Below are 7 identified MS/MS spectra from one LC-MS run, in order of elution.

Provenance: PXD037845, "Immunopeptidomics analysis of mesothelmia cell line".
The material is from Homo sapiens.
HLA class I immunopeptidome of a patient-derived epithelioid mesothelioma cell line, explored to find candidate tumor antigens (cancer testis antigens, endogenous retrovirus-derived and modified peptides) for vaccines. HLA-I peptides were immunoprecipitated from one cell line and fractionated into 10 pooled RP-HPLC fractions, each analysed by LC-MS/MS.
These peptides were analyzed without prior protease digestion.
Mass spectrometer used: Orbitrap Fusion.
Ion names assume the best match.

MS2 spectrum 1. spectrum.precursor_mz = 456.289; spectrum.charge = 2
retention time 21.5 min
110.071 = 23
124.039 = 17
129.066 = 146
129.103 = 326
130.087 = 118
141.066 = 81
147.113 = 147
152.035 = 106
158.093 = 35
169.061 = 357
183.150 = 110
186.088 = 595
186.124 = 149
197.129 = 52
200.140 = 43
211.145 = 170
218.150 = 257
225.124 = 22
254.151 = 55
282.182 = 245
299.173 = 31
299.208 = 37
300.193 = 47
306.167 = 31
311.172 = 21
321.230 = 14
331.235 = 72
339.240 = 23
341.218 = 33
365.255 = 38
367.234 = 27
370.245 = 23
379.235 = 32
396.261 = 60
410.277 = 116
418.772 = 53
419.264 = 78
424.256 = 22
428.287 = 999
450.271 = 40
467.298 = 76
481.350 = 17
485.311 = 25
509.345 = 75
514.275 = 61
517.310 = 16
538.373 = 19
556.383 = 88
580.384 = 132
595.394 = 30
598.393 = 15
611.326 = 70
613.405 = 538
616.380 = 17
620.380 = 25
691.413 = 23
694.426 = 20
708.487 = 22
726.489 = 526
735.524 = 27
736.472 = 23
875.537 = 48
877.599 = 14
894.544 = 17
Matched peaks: 129.103 y1-H2O, 130.087 y1-NH3, 147.113 y1, 158.093 a2, 169.061 b2-NH3, 183.150 internal PL-CO, 186.088 b2, 186.124 internal GK, 200.140 y2-H2O, 211.145 internal PL, 218.150 y2, 282.182 internal PLA, 299.173 b3, 299.208 internal LGK, 331.235 y3, 339.240 internal KPL, 396.261 internal LGKP, 410.277 y4-H2O, 419.264 y8-NH3 2+, 428.287 y4, 556.383 y5, 613.405 y6, 694.426 b7, 726.489 y7
Peptide call: GQLGKPLAK (confident)
Elemental formula: C41H74N12O11
Theoretical neutral mass: 910.5600 Da
Intensity explained: 76%

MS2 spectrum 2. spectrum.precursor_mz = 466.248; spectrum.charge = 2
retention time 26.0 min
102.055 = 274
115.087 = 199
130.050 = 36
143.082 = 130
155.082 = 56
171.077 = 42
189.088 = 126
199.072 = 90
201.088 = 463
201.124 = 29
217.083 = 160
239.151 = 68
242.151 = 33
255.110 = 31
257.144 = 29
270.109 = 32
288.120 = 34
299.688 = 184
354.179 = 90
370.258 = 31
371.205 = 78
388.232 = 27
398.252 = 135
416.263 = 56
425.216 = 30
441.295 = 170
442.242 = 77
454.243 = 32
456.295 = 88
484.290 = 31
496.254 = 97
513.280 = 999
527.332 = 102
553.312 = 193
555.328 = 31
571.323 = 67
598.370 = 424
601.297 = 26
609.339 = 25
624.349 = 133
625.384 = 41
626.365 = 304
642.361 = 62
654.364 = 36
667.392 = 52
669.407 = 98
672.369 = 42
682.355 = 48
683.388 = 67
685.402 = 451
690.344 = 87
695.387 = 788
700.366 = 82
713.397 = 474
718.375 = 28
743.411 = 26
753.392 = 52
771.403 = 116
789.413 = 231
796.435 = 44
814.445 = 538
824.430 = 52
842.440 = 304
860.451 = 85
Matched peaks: 102.055 imm. E, 115.087 a2, 143.082 b2, 189.088 internal SE-CO, 199.072 internal SE-H2O, 201.088 y2-H2O, 201.124 internal IS, 217.083 internal SE, 242.151 b3, 257.144 b5 2+, 288.120 y3-H2O, 370.258 a4, 371.205 internal VRD, 398.252 b4, 442.242 internal AVRD, 484.290 internal VRDI, 496.254 b5-NH3, 513.280 b5, 598.370 a6, 609.339 b6-NH3, 626.365 b6, 685.402 a7, 690.344 y6, 695.387 b7-H2O, 713.397 b7, 771.403 y7-H2O, 789.413 y7, 814.445 a8, 824.430 b8-H2O, 842.440 b8, 860.451 y8
Peptide call: AAVRDISEA (confident)
Elemental formula: C38H66N12O15
Theoretical neutral mass: 930.4771 Da
Intensity explained: 76%

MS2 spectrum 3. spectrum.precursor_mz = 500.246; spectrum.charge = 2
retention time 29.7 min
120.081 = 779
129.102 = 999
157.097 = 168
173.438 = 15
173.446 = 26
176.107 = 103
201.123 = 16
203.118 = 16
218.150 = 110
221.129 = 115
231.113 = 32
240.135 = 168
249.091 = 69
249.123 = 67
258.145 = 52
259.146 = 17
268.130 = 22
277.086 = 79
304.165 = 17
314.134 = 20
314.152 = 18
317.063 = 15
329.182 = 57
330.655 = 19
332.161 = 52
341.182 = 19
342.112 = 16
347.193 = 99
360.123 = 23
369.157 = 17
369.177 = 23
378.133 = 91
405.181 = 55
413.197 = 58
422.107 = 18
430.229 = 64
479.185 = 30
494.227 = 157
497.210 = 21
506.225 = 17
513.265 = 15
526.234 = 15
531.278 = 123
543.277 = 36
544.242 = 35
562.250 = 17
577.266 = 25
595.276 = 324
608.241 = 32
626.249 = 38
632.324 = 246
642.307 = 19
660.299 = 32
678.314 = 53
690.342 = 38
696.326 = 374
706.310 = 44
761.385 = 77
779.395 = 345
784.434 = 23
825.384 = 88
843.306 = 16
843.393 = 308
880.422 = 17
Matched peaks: 120.081 imm. F, 129.102 a2, 157.097 b2, 201.123 y2-NH3, 218.150 y2, 221.129 internal FT-CO, 231.113 internal FT-H2O, 240.135 internal EK-H2O, 249.091 internal TM(ox), 249.123 internal FT, 258.145 internal EK, 277.086 internal M(ox)E, 304.165 b3, 329.182 y3-H2O, 347.193 y3, 360.123 internal TM(ox)E-H2O, 378.133 internal TM(ox)E, 405.181 internal M(ox)EK, 413.197 y7-H2O 2+, 430.229 y4-CH4SO, 494.227 y4, 497.210 internal FTTM(ox), 506.225 internal TM(ox)EK, 531.278 y5-CH4SO, 577.266 y5-H2O, 595.276 y5, 632.324 y6-CH4SO, 678.314 y6-H2O, 696.326 y6, 779.395 y7-CH4SO, 825.384 y7-H2O, 843.393 y7
Peptide call: GVFTTM(ox)EKA (confident)
Elemental formula: C43H70N10O15S
Theoretical neutral mass: 998.4743 Da
Intensity explained: 85%

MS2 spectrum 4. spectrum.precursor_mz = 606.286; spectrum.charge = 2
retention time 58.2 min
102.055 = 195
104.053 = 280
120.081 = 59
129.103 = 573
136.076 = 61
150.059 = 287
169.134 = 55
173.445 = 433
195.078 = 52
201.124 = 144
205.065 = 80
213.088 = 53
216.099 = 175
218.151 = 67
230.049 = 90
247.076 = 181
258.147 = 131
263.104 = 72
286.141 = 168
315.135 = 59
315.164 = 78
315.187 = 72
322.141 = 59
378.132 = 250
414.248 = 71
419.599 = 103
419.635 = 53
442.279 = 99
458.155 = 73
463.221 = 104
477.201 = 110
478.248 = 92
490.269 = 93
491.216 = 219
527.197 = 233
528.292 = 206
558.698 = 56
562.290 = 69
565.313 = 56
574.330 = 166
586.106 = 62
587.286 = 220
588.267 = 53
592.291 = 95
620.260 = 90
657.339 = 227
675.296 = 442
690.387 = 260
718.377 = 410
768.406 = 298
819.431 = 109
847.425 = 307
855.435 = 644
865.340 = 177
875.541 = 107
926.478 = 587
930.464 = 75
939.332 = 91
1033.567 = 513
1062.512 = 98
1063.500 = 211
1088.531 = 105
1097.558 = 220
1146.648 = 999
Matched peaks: 102.055 imm. E, 104.053 imm. M, 120.081 imm. F, 150.059 y1, 247.076 y2-NH3, 490.269 b4, 587.286 b5-H2O, 588.267 b5-NH3, 690.387 a6, 718.377 b6, 819.431 a7, 847.425 b7, 930.464 b8-H2O, 1062.512 b9
Peptide call: KVFDDIETNM (probable)
Elemental formula: C52H82N12O19S
Theoretical neutral mass: 1210.5540 Da
Intensity explained: 22%

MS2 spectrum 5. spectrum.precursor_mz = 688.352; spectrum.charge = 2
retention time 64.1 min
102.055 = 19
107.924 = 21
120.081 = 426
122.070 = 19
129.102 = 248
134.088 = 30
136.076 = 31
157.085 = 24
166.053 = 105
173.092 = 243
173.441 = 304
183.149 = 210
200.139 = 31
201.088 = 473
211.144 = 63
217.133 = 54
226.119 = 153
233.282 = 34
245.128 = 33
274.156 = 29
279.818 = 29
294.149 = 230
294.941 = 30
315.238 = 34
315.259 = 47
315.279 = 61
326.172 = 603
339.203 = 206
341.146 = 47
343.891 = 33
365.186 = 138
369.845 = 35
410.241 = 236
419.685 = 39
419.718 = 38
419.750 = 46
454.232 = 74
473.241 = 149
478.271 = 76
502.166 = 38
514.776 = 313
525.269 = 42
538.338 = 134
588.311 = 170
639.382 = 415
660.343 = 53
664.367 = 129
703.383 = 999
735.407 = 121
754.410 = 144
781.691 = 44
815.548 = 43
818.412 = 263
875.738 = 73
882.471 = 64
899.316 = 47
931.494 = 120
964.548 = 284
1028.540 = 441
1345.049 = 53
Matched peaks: 102.055 imm. E, 120.081 imm. F, 166.053 y1, 173.092 a2, 183.149 internal PL-CO, 200.139 internal AK, 201.088 b2, 211.144 internal PL, 217.133 internal FP-CO, 226.119 internal PQ, 245.128 internal FP, 294.149 y2, 326.172 internal PLD, 339.203 internal PQL, 341.146 internal DPQ, 365.186 y3, 410.241 internal PQLA, 454.232 internal LDPQ, 473.241 internal FPLD, 478.271 y4, 514.776 y9 2+, 538.338 internal PQLAK, 588.311 y10 2+, 639.382 y6-CH4SO, 664.367 internal PLDPQL, 703.383 y6, 754.410 y7-CH4SO, 818.412 y7, 931.494 y8, 964.548 y9-CH4SO, 1028.540 y9
Peptide call: AEFPLDPQLAKM(ox) (confident)
Elemental formula: C62H98N14O19S
Theoretical neutral mass: 1374.6853 Da
Intensity explained: 80%

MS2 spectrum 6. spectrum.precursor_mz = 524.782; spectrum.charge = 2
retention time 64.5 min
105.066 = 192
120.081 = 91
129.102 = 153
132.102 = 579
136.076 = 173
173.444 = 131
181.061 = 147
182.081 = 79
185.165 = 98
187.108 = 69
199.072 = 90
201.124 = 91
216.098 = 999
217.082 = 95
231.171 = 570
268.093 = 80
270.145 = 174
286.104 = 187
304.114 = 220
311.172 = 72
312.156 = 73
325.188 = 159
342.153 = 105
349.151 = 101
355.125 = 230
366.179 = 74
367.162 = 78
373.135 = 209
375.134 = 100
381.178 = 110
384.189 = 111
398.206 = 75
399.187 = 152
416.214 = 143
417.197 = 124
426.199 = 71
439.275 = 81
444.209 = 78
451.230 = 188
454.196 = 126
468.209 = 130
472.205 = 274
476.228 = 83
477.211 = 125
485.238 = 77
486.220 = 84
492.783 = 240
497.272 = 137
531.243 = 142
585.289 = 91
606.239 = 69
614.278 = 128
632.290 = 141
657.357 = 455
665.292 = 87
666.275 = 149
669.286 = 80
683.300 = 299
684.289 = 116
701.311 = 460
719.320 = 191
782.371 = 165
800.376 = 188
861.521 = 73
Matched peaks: 132.102 y1, 199.072 b2-NH3, 216.098 b2, 231.171 y2, 286.104 internal SDT-H2O, 304.114 internal SDT, 311.172 b3-H2O, 312.156 b3-NH3, 398.206 b4-H2O, 399.187 b4-NH3, 416.214 b4, 417.197 internal ISDT, 444.209 internal QISD, 531.243 b5, 614.278 b6-H2O, 632.290 b6, 701.311 b7-H2O, 719.320 b7, 800.376 b8-H2O
Peptide call: SQISDTSVVL (confident)
Elemental formula: C44H77N11O18
Theoretical neutral mass: 1047.5448 Da
Intensity explained: 43%

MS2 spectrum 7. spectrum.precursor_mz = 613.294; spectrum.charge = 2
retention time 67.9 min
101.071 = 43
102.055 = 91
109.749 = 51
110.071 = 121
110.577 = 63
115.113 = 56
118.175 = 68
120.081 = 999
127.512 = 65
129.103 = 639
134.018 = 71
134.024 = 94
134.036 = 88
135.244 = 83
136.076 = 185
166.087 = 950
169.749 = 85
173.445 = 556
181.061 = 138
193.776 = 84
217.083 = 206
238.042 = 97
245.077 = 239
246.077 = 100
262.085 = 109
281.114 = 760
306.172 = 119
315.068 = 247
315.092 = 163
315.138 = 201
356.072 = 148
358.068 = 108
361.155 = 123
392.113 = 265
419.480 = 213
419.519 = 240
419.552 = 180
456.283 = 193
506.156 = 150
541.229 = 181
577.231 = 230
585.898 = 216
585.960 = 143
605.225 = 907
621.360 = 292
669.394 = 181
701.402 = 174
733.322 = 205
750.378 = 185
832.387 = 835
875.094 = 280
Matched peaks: 102.055 imm. E, 120.081 imm. F, 166.087 y1, 217.083 a2, 245.077 b2, 262.085 internal M(ox)N, 281.114 y2, 361.155 internal M(ox)NV, 392.113 b3, 456.283 internal KVLD, 506.156 b4, 541.229 b5-CH4SO, 577.231 a5, 605.225 b5, 621.360 y5, 733.322 b6, 832.387 b7
Peptide call: DEM(ox)NVKVLDF (confident)
Elemental formula: C53H84N12O19S
Theoretical neutral mass: 1224.5696 Da
Intensity explained: 55%